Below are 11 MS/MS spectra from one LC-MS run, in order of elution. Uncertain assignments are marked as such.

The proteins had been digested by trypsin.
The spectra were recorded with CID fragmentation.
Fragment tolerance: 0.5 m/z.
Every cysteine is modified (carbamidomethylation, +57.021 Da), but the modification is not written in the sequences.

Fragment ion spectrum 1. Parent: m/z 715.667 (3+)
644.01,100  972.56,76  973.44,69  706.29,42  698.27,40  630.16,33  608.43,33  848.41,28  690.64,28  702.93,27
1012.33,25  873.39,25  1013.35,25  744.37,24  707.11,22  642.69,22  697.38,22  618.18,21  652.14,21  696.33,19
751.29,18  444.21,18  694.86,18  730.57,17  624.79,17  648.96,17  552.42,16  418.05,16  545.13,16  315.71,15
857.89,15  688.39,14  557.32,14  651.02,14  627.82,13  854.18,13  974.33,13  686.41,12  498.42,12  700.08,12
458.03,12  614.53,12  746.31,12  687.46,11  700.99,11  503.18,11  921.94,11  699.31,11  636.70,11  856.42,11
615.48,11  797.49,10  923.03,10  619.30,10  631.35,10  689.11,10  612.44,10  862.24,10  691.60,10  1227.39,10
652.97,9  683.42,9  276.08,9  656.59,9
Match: unassigned

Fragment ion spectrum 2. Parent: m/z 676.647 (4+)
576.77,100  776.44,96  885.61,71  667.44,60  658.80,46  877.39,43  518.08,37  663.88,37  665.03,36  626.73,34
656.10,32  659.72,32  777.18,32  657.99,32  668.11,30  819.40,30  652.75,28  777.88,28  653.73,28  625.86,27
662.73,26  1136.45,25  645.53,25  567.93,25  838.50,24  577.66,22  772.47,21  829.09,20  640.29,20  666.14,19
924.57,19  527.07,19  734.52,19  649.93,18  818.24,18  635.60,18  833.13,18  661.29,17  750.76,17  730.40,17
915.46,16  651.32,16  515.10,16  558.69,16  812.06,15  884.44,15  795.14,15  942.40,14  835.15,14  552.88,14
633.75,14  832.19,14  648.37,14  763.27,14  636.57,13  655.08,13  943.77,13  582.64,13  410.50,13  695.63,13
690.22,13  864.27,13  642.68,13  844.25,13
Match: SKRPIPISTTAPPIQ(deam)SPLPVIPHQK
Est. probability: 0.40
Not ruled out: SKRPIPISTTAPPIQSPLPVIPHQ(deam)K (0.15)
The doubt is over which residue is modified.
Ion assignments, assuming the first: {"518.08": "y14+++", "576.77": "b11++", "730.40": "b14++", "776.44": "y14++", "795.14": "b15++", "812.06": "y15++", "838.50": "b16++", "943.77": "b18++"}

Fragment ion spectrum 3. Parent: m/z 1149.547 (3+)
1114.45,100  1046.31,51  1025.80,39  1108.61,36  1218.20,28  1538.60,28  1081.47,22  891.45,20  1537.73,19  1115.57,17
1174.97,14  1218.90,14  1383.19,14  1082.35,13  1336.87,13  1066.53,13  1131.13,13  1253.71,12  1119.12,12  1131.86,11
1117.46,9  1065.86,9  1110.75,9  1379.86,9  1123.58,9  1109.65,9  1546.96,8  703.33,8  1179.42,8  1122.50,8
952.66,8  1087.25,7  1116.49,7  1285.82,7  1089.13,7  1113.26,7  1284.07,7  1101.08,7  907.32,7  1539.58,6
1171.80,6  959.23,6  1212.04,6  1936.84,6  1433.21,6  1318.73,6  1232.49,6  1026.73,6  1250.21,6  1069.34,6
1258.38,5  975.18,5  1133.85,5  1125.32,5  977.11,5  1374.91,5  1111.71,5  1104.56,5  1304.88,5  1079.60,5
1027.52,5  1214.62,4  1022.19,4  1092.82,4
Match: CEEGVTVTTPSM(ox)SGAGSYLALPALTNMHHELR isolated at M+1
Est. probability: 0.45
Not ruled out: CEEGVTVTTP(ox)SMSGAGSYLALPALTNMHHELR isolated at M+1 (0.10)
The doubt is over which residue is modified.
Ion assignments, assuming the first: {"891.45": "y25+++", "1025.80": "y19++", "1113.26": "b22++", "1285.82": "y24++", "1318.73": "y11"}

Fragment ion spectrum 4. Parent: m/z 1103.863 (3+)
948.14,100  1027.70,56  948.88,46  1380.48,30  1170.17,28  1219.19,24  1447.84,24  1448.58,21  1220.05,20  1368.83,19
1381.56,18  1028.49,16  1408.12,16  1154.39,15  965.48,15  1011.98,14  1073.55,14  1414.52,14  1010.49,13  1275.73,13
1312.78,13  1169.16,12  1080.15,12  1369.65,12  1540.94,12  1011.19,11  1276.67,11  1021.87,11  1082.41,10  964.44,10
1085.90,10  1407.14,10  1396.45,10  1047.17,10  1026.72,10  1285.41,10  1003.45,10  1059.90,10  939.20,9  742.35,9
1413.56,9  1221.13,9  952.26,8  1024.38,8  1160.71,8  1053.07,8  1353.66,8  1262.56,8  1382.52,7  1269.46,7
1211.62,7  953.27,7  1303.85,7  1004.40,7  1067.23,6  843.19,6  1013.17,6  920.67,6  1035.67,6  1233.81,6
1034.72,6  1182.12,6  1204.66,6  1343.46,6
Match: EVWGTN(deam)ALVEWQPPKDDGNSEITGYFVQK isolated at M+1
Est. probability: 0.50
Not ruled out: EVWGTNALVEWQPPKDDGNSEITGYFVQ(deam)K isolated at M+1 (0.30)
Ion assignments, assuming the first: {"742.35": "b7-NH3", "948.14": "y17++", "1011.98": "y18++", "1027.70": "y27+++", "1219.19": "y21++", "1269.46": "b11-NH3", "1275.73": "y22++ or b23-H2O++", "1368.83": "y24++", "1414.52": "b12", "1447.84": "y26++", "1540.94": "y27++"}

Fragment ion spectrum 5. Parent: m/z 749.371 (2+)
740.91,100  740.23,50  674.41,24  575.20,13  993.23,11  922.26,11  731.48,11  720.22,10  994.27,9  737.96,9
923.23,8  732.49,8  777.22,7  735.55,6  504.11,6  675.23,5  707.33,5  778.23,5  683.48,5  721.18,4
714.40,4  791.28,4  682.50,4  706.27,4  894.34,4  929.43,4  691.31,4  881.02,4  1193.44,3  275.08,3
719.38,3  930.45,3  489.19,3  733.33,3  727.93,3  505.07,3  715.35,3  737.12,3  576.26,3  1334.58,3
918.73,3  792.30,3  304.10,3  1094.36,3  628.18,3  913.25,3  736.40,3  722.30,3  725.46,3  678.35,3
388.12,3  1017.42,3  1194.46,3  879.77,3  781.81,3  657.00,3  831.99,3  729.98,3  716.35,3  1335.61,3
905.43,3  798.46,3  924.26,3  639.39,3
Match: unidentified

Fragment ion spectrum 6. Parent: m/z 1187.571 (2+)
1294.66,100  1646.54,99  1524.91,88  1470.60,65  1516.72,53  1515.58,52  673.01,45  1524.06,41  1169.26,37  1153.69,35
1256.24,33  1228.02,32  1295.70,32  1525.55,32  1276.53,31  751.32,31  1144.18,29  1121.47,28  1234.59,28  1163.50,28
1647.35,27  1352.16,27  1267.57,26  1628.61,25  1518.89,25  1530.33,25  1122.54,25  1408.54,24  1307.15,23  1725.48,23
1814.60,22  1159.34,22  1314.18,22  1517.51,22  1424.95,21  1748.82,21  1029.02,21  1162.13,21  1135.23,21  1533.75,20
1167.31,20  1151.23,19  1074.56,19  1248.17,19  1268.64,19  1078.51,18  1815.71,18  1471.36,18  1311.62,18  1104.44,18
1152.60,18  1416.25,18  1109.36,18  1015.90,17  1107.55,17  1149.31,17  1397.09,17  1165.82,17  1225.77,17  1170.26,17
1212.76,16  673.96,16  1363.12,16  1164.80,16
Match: unidentified

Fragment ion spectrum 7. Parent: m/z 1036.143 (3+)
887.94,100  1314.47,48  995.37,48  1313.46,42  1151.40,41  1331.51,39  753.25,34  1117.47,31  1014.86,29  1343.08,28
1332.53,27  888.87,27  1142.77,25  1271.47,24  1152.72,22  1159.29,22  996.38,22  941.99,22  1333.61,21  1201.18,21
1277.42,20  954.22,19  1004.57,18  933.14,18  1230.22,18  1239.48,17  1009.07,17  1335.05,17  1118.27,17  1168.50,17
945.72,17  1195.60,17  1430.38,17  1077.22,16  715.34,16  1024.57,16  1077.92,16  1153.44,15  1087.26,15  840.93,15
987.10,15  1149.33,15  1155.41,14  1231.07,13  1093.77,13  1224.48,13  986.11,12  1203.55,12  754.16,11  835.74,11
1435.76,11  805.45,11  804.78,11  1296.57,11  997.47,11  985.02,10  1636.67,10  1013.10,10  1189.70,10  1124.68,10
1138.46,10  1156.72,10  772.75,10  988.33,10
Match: AGQYDGLVELATICALCNDSSLDFN(deam)ETK isolated at M+1
Est. probability: 0.25
Not ruled out: AGQYDGLVELATICALCN(deam)DSSLDFNETK isolated at M+1 (0.25)
Ion assignments, assuming the first: {"887.94": "y15++", "933.14": "b9", "954.22": "y8", "995.37": "y17++", "1117.47": "b11", "1118.27": "b11 isotope", "1151.40": "y20++", "1201.18": "y21++", "1313.46": "b13-H2O", "1314.47": "b13-NH3", "1331.51": "b13", "1332.53": "b13 isotope", "1430.38": "y12"}

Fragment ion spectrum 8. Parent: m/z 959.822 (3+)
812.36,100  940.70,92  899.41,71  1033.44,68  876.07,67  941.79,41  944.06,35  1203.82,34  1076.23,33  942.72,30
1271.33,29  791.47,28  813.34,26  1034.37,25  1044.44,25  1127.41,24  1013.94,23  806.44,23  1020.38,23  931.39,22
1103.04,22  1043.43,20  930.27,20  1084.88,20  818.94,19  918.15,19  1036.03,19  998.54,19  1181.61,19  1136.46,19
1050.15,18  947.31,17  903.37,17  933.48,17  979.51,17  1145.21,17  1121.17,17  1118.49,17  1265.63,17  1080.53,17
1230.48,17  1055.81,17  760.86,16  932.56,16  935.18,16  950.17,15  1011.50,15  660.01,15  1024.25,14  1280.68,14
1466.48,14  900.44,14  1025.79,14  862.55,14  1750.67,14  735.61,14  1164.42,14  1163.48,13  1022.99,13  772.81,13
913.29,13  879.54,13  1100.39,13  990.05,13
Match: EPLFETVTSLDSFGNLEVSPPVTVN(deam)GK
Est. probability: 0.45
Not ruled out: none found
Ion assignments: {"812.36": "y8", "813.34": "y8 isotope", "876.07": "b16++", "899.41": "y9", "900.44": "y9 isotope", "931.39": "b17-H2O++", "940.70": "b17++", "990.05": "b18++", "998.54": "y10", "1033.44": "b19++", "1127.41": "y11", "1230.48": "b23++", "1466.48": "b13", "1750.67": "b16"}

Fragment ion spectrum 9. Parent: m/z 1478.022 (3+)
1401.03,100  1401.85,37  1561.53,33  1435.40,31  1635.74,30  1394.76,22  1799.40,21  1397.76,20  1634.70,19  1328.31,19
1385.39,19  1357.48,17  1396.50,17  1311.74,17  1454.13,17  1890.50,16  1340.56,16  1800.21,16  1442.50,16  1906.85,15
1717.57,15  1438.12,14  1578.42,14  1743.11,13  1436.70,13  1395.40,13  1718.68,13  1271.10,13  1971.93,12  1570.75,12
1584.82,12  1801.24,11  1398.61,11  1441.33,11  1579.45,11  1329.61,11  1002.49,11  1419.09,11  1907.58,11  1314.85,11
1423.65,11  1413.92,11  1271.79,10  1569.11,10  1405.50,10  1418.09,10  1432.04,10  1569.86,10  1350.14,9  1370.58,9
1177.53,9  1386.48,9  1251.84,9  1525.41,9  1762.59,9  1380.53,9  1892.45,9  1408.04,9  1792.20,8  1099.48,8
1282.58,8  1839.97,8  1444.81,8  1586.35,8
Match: LKPESM(ox)YETWEDDLDGIHIVAFAEEADPDGYEFLETLK
Est. probability: 0.50
Not ruled out: LKP(ox)ESMYETWEDDLDGIHIVAFAEEADPDGYEFLETLK (0.05)
The doubt is over which residue is modified.
Ion assignments, assuming the first: {"1099.48": "y9", "1282.58": "y23++", "1311.74": "y11", "1394.76": "b24-H2O++", "1454.13": "y26++", "1561.53": "b27++", "1971.93": "b34++"}

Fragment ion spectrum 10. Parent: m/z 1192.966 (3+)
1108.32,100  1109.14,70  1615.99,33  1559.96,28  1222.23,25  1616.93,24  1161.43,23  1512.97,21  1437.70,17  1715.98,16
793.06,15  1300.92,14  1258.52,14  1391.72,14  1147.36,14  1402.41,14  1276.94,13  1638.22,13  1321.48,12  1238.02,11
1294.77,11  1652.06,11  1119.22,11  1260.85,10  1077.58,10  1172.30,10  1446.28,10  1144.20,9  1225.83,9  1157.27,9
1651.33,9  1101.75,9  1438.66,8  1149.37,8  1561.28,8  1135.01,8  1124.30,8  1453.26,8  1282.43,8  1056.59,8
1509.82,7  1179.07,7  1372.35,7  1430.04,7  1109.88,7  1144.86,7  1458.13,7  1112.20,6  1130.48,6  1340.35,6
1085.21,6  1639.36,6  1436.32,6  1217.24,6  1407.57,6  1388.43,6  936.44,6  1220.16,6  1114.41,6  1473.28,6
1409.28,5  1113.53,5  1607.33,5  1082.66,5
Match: none found

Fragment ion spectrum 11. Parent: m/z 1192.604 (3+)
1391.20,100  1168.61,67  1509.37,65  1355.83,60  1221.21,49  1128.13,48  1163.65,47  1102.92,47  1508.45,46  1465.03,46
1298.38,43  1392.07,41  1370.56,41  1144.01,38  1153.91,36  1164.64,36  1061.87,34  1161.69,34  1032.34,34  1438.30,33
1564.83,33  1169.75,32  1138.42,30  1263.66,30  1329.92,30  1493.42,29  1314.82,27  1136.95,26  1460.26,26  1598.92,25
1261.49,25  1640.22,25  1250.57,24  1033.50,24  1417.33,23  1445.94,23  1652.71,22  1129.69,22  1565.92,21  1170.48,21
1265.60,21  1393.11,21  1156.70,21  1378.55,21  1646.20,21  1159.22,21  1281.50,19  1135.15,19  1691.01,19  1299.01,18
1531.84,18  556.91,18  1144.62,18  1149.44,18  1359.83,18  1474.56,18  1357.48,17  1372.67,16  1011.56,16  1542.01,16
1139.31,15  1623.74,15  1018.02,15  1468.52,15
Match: IGLYLSFADGVLAFYDASNPDVLTPIFSFHER isolated at M+1
Est. probability: 0.90
Not ruled out: none found
PTMs: none; Monoisotopic mass: 3573.7820 Da; Matched intensity: 26%
Ion assignments: {"1032.34": "y8", "1033.50": "y8 isotope", "1128.13": "y19++", "1163.65": "y20++", "1298.38": "y23++", "1355.83": "y24++", "1391.20": "y25++", "1465.03": "y26++", "1508.45": "y27++", "1564.83": "y28++", "1646.20": "y29++"}